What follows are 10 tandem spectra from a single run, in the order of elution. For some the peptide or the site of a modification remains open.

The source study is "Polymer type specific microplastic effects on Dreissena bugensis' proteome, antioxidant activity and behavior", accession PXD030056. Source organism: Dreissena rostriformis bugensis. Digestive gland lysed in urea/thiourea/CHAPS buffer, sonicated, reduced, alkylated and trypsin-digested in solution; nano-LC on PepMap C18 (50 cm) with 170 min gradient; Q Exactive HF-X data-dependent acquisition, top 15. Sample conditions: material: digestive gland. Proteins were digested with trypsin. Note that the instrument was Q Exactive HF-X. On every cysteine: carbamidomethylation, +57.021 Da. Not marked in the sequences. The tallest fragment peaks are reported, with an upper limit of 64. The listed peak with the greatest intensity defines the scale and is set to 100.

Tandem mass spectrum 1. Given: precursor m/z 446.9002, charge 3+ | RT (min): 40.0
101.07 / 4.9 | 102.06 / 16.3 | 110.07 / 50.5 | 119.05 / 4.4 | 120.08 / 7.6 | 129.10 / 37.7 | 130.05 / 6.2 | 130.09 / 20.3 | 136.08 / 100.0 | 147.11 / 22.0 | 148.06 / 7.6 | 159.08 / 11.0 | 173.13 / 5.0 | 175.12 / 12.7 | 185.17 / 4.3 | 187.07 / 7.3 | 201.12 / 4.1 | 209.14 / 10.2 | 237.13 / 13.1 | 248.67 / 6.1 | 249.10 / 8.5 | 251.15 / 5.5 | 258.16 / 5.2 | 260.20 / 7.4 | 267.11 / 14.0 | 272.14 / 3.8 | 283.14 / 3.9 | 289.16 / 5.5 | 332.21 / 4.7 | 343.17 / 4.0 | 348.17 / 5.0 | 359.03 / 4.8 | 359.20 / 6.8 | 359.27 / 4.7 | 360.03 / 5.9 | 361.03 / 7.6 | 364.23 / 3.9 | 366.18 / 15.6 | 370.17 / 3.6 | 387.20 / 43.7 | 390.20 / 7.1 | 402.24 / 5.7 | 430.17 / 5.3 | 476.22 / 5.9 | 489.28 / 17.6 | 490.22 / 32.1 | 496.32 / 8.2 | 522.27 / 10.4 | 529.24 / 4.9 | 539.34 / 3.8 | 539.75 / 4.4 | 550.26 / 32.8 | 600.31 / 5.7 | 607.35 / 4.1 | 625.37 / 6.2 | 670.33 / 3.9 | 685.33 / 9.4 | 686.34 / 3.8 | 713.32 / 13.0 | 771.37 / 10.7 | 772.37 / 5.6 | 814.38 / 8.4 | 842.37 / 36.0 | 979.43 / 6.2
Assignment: RTEYYEHVIK isolated at M+1
P(correct): 99%
Fragment assignments: [(102.06, "imm E"), (110.07, "imm H"), (129.10, "y1-H2O"), (130.09, "y1-NH3"), (136.08, "imm Y"), (147.11, "y1"), (248.67, "y4++"), (249.10, "int(EH-H2O)"), (258.16, "b2"), (260.20, "y2"), (267.11, "int(EH)"), (348.17, "int(EHV-H2O)"), (359.20, "a3"), (359.27, "y3"), (366.18, "int(EHV)"), (370.17, "b3-NH3"), (387.20, "b3"), (430.17, "int(YEH)"), (490.22, "b7++"), (496.32, "y4"), (522.27, "a4"), (529.24, "int(YEHV)"), (539.75, "b8++"), (550.26, "b4"), (607.35, "y5-H2O"), (625.37, "y5"), (685.33, "a5"), (713.32, "b5"), (814.38, "a6"), (842.37, "b6"), (979.43, "b7")]

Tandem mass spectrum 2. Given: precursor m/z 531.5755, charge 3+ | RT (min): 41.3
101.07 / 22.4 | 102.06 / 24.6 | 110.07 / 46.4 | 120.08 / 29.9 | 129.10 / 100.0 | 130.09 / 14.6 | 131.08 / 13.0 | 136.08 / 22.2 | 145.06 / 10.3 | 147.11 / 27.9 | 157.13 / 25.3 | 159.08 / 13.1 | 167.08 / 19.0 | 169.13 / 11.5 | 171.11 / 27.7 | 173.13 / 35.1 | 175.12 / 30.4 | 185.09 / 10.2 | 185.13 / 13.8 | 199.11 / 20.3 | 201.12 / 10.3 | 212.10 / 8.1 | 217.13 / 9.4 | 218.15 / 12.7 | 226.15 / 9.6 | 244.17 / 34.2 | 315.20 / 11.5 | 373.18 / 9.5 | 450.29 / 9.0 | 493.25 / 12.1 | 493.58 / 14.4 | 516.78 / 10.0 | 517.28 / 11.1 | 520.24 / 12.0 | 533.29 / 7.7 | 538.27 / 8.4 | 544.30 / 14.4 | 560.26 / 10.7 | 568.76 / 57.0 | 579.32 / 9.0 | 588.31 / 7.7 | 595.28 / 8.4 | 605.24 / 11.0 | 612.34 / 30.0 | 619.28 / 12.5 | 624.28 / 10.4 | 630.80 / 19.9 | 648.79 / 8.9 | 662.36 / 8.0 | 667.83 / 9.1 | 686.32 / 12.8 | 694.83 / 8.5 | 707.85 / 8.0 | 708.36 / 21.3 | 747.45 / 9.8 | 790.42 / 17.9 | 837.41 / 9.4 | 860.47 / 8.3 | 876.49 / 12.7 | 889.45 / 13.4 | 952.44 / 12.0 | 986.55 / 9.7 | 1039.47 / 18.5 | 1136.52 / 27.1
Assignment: no confident match

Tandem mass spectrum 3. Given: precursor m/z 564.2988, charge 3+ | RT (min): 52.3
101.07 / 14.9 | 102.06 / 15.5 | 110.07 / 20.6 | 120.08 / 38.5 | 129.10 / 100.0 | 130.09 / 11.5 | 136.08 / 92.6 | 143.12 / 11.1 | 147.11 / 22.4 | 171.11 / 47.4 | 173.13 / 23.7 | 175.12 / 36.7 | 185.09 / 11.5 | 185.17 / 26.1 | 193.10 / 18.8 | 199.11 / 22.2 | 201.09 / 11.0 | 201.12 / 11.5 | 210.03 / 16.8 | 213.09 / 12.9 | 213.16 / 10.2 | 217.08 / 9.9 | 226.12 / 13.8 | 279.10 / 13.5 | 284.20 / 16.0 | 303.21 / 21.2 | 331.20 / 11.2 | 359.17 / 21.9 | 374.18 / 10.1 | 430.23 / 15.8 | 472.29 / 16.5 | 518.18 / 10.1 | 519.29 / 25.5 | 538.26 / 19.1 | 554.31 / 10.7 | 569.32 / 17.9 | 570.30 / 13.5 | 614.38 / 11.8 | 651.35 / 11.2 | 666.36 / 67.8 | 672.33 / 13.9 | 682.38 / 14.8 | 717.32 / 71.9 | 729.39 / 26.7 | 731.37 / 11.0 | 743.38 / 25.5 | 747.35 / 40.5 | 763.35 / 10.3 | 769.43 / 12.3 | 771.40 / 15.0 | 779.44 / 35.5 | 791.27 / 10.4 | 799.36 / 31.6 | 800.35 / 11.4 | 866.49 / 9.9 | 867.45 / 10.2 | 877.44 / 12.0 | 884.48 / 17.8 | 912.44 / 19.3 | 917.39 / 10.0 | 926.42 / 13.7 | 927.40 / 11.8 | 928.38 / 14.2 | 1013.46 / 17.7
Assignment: no confident match

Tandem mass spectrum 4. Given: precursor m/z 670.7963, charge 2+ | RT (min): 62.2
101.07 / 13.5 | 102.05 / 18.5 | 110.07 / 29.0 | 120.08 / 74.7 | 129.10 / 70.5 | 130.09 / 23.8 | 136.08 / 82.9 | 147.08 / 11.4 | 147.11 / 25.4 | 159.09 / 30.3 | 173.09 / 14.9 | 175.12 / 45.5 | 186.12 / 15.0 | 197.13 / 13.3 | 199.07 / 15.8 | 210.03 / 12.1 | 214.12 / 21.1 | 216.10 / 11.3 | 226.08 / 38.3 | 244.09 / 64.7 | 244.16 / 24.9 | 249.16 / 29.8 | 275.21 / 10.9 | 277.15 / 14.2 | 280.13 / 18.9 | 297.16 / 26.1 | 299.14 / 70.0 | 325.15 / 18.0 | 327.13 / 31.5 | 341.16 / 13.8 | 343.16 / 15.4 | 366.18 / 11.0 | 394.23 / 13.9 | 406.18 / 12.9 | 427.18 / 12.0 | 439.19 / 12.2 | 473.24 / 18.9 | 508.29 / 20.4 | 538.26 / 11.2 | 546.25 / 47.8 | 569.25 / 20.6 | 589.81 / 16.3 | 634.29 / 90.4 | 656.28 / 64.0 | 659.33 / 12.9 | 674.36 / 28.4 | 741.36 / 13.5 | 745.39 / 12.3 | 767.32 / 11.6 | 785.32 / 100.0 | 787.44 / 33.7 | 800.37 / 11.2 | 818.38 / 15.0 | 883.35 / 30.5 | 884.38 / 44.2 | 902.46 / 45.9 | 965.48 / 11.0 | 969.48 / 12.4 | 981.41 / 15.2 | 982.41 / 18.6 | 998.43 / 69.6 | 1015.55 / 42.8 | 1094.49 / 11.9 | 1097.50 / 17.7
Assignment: ENVNVESYACR
P(correct): 99%
Fragment assignments: [(102.05, "a1"), (136.08, "imm Y"), (175.12, "y1"), (216.10, "a2"), (226.08, "b2-H2O"), (244.09, "b2"), (325.15, "b3-H2O"), (343.16, "b3"), (406.18, "y3"), (439.19, "b4-H2O"), (538.26, "b5-H2O"), (569.25, "y4"), (656.28, "y5"), (767.32, "y6-H2O"), (785.32, "y6"), (884.38, "y7"), (981.41, "y8-NH3"), (982.41, "y8-NH3 M+1"), (998.43, "y8"), (1097.50, "y9")]

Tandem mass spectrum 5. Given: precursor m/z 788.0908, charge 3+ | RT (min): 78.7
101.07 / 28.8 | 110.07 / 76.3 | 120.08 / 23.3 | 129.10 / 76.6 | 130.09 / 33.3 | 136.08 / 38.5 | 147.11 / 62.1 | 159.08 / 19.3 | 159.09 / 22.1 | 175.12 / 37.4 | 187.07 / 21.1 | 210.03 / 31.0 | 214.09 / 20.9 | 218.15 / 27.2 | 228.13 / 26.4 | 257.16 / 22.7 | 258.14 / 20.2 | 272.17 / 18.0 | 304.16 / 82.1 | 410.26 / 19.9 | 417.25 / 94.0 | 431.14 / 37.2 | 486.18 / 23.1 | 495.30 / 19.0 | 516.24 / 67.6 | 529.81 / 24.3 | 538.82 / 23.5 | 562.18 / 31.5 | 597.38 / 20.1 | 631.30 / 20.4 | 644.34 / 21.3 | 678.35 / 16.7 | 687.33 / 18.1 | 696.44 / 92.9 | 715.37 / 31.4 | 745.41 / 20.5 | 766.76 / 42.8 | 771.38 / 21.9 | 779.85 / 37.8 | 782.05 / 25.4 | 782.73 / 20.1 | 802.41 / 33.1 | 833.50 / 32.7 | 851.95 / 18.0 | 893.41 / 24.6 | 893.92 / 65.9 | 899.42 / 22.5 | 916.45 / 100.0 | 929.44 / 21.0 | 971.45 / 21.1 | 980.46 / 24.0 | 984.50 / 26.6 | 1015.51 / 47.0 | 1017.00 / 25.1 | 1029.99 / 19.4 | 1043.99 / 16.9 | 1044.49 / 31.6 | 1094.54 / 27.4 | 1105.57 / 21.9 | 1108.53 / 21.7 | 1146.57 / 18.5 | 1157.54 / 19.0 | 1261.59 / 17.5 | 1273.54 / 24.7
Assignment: IRDIVVHVGSLNMHDSQELAK isolated at M+1
P(correct): 75%
Runners-up: IRDIVVHVGSLN(+0.98)MHDSQELAK (5%); anything else (20%)
Either deamidation, or the instrument picked a heavier isotope.
Fragment assignments, assuming the first: [(101.07, "imm Q"), (110.07, "imm H"), (129.10, "y1-H2O"), (130.09, "y1-NH3"), (147.11, "y1"), (218.15, "y2"), (258.14, "int(GSL)"), (417.25, "b7++"), (495.30, "b9++"), (529.81, "b10-H2O++"), (538.82, "b10++"), (597.38, "b5"), (696.44, "b6"), (833.50, "b7")]

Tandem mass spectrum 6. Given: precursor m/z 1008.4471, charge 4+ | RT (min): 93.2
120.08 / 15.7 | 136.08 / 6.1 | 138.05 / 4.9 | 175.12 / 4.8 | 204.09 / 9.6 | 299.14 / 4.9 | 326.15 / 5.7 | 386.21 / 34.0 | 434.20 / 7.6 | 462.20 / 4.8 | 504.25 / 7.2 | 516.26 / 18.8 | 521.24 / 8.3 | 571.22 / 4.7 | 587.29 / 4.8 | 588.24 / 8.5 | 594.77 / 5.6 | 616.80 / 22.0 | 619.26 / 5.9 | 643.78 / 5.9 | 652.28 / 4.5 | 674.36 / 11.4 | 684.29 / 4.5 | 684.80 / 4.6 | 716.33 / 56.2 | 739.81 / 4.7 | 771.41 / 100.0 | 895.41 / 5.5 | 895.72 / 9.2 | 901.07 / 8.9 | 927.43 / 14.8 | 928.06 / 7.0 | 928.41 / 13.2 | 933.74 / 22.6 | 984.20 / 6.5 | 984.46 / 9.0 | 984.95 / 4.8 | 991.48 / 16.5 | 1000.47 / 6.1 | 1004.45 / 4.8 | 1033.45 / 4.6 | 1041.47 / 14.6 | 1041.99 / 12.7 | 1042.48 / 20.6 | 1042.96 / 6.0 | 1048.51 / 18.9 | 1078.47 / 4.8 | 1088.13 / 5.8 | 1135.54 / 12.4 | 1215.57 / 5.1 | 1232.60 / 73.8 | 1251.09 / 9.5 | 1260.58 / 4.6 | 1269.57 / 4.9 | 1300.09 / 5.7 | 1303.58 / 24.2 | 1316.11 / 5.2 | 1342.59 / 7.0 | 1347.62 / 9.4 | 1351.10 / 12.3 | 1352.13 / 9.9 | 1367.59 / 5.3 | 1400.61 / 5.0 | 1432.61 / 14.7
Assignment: RPFDAEPNNFDEPEAKRS(+79.97)PFMQDPSGGYPGLNQSR
P(correct): 80%
Runners-up: anything else (20%)
Fragment assignments: [(120.08, "imm F"), (136.08, "imm Y"), (175.12, "y1"), (299.14, "int(PSGG)"), (326.15, "int(PNN)"), (386.21, "y7++"), (462.20, "int(PSGGY)"), (504.25, "y4"), (516.26, "b4"), (521.24, "b9++"), (587.29, "b5"), (588.24, "int(PNNFD)"), (594.77, "b10++"), (616.80, "y12++"), (619.26, "int(PFMQD)"), (643.78, "b11-NH3++"), (652.28, "b11++"), (674.36, "y6"), (716.33, "b6"), (771.41, "y7"), (927.43, "b8"), (933.74, "b23+++"), (991.48, "y9"), (1041.47, "b9"), (1041.99, "b18-H3PO4++"), (1048.51, "y10"), (1078.47, "y19-H2O++"), (1135.54, "y11"), (1215.57, "y12-NH3"), (1232.60, "y12"), (1251.09, "y23-H3PO4++"), (1300.09, "y23++"), (1303.58, "b11"), (1342.59, "b22++"), (1347.62, "y13"), (1351.10, "b23-H3PO4++"), (1432.61, "b12")]

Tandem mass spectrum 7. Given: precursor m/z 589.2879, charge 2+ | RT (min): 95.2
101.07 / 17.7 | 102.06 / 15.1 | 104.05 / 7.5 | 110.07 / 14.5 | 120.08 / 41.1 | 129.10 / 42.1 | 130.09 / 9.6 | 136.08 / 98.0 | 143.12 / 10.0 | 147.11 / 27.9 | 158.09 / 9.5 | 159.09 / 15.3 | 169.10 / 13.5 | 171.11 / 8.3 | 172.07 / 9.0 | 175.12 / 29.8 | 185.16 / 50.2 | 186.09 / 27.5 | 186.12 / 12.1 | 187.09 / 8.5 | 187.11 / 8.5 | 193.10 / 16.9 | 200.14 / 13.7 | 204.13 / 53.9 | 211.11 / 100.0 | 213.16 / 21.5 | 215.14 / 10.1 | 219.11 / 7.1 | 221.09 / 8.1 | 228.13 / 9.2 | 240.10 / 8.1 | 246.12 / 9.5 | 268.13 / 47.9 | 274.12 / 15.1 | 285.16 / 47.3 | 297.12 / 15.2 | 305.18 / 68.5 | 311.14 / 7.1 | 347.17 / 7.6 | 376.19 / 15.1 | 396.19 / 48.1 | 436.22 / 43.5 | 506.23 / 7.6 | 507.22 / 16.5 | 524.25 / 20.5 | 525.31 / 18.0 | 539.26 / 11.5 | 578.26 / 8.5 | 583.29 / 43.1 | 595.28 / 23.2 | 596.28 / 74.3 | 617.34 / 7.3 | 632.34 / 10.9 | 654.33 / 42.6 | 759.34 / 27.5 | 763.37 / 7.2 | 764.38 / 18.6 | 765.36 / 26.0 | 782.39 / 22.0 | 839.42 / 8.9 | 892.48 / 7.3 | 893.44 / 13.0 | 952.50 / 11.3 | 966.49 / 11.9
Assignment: none found

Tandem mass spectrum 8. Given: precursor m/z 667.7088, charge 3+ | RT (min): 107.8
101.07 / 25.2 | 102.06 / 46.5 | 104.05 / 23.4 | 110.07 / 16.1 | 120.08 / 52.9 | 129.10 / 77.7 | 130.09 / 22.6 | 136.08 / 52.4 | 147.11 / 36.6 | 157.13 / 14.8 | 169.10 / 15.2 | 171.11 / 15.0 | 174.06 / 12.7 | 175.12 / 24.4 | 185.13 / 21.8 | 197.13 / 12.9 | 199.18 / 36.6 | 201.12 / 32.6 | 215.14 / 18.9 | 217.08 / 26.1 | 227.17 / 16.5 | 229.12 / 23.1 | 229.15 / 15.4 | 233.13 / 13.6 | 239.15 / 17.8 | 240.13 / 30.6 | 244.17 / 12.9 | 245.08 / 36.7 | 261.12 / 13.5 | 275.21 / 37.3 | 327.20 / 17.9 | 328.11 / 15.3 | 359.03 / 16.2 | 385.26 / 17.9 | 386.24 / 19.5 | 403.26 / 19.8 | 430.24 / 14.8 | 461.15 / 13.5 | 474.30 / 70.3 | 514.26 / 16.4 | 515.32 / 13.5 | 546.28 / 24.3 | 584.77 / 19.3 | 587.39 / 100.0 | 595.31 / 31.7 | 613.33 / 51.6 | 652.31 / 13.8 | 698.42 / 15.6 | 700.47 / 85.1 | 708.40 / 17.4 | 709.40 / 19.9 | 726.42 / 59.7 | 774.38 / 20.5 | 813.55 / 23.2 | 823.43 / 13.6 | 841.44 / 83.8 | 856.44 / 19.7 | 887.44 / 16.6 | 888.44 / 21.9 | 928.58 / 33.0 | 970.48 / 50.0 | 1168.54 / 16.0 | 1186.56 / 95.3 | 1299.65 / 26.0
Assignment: EIRDVIDETDLLLAQKK isolated at M+2
P(correct): 99%
Fragment assignments: [(101.07, "imm Q"), (102.06, "a1"), (129.10, "y1-H2O"), (130.09, "y1-NH3"), (147.11, "y1"), (157.13, "int(LA-CO)"), (185.13, "int(LA)"), (199.18, "int(LL-CO)"), (201.12, "int(ID-CO)"), (215.14, "a2"), (217.08, "int(TD)"), (227.17, "int(LL)"), (229.12, "int(ID)"), (245.08, "int(DE)"), (275.21, "y2"), (386.24, "y3-NH3"), (403.26, "y3"), (461.15, "int(DETD)"), (474.30, "y4"), (514.26, "b4"), (515.32, "y9++"), (584.77, "b10-H2O++"), (587.39, "y5"), (595.31, "b5-H2O"), (613.33, "b5"), (698.42, "a6"), (700.47, "y6"), (708.40, "b6-H2O"), (709.40, "b6-H2O M+1"), (726.42, "b6"), (813.55, "y7"), (823.43, "b7-H2O"), (841.44, "b7"), (928.58, "y8"), (970.48, "b8"), (1168.54, "b10-H2O"), (1186.56, "b10"), (1299.65, "b11")]

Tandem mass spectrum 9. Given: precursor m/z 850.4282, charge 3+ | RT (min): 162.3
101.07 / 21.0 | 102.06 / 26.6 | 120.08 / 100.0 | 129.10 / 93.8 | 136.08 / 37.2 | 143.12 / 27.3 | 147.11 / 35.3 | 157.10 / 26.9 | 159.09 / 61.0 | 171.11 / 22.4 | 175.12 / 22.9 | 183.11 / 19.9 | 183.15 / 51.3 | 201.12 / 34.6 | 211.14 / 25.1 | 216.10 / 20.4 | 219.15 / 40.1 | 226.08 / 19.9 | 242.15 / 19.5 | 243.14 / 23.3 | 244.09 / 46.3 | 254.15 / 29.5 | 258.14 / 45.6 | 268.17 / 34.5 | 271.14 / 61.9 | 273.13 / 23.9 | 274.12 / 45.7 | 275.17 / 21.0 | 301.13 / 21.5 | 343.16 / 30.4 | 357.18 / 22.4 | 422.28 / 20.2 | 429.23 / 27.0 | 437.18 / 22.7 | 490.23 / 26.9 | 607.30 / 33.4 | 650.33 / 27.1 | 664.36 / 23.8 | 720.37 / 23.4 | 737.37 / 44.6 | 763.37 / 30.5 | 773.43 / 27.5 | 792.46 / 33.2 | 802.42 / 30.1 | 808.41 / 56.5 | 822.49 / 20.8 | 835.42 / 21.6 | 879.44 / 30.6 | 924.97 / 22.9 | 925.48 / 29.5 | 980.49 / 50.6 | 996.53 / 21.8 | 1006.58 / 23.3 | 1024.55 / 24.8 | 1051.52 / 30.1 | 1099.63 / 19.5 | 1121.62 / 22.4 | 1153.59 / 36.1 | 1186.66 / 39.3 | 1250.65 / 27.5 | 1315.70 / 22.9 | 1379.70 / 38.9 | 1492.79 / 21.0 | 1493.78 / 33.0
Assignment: VGNWNEDIQLEEDTLKEFLQK isolated at M+1
P(correct): 95%
Fragment assignments: [(101.07, "imm Q"), (102.06, "imm E"), (120.08, "imm F"), (129.10, "a2"), (147.11, "y1"), (157.10, "b2"), (159.09, "imm W"), (258.14, "y2-NH3"), (268.17, "y4++"), (271.14, "b3"), (275.17, "y2"), (357.18, "int(DIQ)"), (664.36, "y5"), (792.46, "y6"), (802.42, "y13-NH3++"), (924.97, "y15++"), (925.48, "y15++ M+1"), (980.49, "y16-H2O++"), (1006.58, "y8"), (1121.62, "y9"), (1250.65, "y10"), (1379.70, "y11"), (1492.79, "y12")]

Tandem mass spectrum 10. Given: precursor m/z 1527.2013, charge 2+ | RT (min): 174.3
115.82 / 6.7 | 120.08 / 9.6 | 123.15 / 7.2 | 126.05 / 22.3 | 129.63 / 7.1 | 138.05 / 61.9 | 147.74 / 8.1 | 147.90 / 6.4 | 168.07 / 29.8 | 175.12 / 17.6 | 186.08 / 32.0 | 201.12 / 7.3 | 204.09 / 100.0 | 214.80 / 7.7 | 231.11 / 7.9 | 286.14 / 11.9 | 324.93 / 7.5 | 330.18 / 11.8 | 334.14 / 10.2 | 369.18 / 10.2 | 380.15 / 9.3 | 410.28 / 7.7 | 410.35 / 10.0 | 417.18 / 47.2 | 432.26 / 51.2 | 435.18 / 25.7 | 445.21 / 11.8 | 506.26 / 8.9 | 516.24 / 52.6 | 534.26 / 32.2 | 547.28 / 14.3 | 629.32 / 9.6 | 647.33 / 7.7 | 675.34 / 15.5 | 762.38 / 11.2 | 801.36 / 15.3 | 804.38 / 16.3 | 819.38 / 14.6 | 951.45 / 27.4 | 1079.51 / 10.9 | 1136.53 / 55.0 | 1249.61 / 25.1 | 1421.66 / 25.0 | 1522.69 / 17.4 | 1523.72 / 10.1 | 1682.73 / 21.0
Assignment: ADFTVIDGLQYFCTGDIGQFEQDGSLR isolated at M+1
P(correct): 95%
Fragment assignments: [(120.08, "imm F"), (175.12, "y1"), (201.12, "int(TV)"), (286.14, "int(IDG)"), (334.14, "b3"), (417.18, "b4-H2O"), (432.26, "y4"), (435.18, "b4"), (506.26, "a5"), (516.24, "b5-H2O"), (534.26, "b5"), (547.28, "y5"), (629.32, "b6-H2O"), (647.33, "b6"), (675.34, "y6"), (762.38, "b7"), (801.36, "b8-H2O"), (804.38, "y7"), (819.38, "b8"), (951.45, "y8"), (1079.51, "y9"), (1136.53, "y10"), (1249.61, "y11"), (1421.66, "y13"), (1522.69, "y14"), (1682.73, "y15")]